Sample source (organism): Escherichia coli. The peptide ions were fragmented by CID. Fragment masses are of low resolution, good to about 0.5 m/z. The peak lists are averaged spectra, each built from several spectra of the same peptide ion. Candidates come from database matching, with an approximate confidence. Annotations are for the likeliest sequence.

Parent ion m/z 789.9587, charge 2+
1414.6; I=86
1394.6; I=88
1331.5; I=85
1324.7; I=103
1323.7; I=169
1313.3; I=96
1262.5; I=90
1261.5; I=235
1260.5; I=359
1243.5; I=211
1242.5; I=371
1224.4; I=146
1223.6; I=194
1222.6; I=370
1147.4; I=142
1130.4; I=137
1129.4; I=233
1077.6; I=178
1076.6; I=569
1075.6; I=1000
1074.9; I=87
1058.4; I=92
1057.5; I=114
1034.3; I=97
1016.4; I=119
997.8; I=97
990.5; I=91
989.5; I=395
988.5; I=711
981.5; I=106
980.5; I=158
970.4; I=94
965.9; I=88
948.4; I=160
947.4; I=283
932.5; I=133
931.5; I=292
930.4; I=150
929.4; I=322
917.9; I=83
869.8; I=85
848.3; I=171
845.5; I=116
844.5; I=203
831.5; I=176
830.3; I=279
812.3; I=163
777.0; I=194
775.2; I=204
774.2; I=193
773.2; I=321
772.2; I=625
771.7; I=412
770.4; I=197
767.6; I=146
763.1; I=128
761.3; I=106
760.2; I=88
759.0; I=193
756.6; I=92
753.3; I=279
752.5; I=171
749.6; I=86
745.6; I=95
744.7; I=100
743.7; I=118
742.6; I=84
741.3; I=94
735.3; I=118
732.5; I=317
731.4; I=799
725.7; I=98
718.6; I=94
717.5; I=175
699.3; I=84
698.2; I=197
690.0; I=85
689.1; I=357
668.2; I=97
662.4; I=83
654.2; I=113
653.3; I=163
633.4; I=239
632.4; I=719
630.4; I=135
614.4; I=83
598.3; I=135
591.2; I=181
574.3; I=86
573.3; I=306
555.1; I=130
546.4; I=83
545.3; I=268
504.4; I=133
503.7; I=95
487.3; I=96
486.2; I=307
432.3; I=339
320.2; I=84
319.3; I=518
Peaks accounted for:
319.3 y_3
432.3 y_4
486.2 b_5-H2O
487.3 b_5-H2O M+1
545.3 y_5
546.4 y_5 M+1
573.3 b_6-H2O
574.3 b_6-H2O M+1
591.2 b_6
632.4 y_6
633.4 y_6 M+1
662.4 y_13++
731.4 y_7
732.5 y_7 M+1
735.3 b_8
844.5 y_8
845.5 y_8 M+1
848.3 b_9
929.4 b_10-H2O
930.4 b_10-H2O M+1
931.5 y_9
932.5 y_9 M+1
947.4 b_10
948.4 b_10 M+1
988.5 y_10
989.5 y_10 M+1
1075.6 y_11
1076.6 y_11 M+1
1222.6 y_12
1223.6 y_12 M+1
1323.7 y_13
1324.7 y_13 M+1
1394.6 y_14
Top candidate: ALATFSGSIVSLIATK (secure)
Chemical formula: C72H123N17O22
Theoretical neutral mass: 1577.9029 Da
Explained intensity: 49%
Backbone bonds with an ion: 12 of 15
Protein: Prophage integrase IntS (intS, P37326)
Order not fixed by the main ion series: A1-L2, A14-K16